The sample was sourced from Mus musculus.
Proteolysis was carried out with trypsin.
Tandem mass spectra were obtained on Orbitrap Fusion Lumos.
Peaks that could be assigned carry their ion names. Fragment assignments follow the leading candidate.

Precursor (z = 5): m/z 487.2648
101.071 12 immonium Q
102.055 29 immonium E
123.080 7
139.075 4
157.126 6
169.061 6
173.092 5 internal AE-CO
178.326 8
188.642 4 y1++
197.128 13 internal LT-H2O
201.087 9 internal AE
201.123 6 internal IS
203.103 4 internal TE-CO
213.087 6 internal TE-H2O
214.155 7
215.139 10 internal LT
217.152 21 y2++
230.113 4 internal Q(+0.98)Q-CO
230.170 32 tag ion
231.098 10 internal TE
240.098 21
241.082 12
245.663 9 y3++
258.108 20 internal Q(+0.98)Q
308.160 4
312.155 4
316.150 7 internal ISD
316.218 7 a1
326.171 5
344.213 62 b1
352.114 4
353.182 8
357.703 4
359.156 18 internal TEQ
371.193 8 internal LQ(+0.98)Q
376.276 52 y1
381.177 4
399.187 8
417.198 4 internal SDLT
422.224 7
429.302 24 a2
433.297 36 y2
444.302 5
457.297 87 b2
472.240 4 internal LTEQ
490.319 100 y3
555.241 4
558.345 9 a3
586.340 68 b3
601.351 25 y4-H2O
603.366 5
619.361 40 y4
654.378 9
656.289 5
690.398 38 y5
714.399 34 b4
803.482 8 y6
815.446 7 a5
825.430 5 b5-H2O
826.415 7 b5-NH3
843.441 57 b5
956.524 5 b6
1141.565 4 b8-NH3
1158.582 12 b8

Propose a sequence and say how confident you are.
(+229.16)-NLQ(+0.98)QEISDLTEQIAEGGK(+229.16) - very strong, 98%

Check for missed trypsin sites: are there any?
It has none.

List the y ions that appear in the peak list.
y1, y2, y3, y4, y5 and y6.